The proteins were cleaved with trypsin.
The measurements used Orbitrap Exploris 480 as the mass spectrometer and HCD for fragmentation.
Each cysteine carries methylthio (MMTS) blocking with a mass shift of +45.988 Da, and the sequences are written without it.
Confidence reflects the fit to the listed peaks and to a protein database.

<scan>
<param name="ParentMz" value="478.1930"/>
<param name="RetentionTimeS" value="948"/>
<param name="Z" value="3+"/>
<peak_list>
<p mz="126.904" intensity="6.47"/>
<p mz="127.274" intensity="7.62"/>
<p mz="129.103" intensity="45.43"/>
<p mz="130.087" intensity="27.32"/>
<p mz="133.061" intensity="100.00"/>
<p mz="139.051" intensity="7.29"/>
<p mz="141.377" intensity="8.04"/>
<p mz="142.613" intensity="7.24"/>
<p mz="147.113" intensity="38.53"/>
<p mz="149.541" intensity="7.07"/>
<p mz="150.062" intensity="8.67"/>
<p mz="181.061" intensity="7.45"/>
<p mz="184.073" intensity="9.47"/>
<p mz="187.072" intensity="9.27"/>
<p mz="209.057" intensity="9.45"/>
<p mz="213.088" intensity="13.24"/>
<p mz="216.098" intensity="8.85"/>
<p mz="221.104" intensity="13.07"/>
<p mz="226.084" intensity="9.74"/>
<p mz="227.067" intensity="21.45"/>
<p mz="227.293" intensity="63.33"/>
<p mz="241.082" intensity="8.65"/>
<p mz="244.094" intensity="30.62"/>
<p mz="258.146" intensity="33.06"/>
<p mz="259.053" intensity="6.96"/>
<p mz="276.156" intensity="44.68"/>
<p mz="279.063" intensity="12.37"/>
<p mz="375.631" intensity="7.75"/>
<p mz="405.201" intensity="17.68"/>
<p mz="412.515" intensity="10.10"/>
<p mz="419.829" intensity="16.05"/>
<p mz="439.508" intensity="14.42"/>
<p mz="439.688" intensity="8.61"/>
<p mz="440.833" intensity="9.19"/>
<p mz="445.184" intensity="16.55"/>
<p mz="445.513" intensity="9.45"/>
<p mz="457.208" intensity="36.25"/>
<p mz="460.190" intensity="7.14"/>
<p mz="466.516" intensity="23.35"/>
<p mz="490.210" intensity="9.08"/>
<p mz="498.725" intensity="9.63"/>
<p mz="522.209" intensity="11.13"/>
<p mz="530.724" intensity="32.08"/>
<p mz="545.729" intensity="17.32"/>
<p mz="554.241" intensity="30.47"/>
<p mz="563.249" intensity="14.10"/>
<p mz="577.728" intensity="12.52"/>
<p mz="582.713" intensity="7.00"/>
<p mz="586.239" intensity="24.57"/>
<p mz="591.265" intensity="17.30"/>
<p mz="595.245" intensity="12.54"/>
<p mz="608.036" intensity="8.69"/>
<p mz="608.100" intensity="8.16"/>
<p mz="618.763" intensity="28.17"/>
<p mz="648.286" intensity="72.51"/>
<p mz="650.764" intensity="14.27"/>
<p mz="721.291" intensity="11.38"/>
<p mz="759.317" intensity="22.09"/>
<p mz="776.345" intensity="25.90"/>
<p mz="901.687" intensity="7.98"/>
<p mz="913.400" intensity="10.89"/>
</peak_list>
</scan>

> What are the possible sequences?
DQEM(+15.99)HQGGEEEK
Chance of being right: 0.99
Competing matches: none

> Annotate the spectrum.
  147.113 y1
  276.156 y2
  405.201 y3
  591.265 y5
  648.286 y6
  776.345 y7
  913.400 y8
  457.208 y8^2+
  530.724 y9^2+
  595.245 y10^2+
  244.094 b2
  129.103 y1-H2O
  130.087 y1-NH3
  258.146 y2-H2O
  759.317 y7-NH3
  498.725 y9-CH4SO^2+
  522.209 y9-NH3^2+
  563.249 y10-CH4SO^2+
  586.239 y10-H2O^2+
  650.764 y11-NH3^2+
  226.084 b2-H2O
  227.067 b2-NH3
  721.291 b6-CH4SO
  216.098 a2
  187.072 internal GE

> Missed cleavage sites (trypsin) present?
No.